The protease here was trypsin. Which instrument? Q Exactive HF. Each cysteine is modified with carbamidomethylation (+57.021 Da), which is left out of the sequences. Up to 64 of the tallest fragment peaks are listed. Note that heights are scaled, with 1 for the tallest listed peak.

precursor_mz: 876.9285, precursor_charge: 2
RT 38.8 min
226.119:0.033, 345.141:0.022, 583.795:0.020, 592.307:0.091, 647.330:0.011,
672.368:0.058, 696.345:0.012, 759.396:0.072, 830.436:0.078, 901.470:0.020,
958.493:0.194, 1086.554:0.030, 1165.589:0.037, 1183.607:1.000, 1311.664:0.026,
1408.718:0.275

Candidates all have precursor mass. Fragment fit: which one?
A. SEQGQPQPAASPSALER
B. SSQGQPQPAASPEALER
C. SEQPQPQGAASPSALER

Answer: C, SEQPQPQGAASPSALER.

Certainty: 0.99
Ions assigned: y6 (672.37), y7 +S (759.40), y8 +A (830.44), y9 +A (901.47), y10 +G (958.49), y11 +Q (1086.55), y12 +P (1183.61), y12++ (592.31), y13 +Q (1311.66), y14 +P (1408.72), b3 +SEQ (345.14), y12-H2O (1165.59), y12-NH3++ (583.80), y13-H2O++ (647.33), y14-NH3++ (696.35), internal QP (226.12)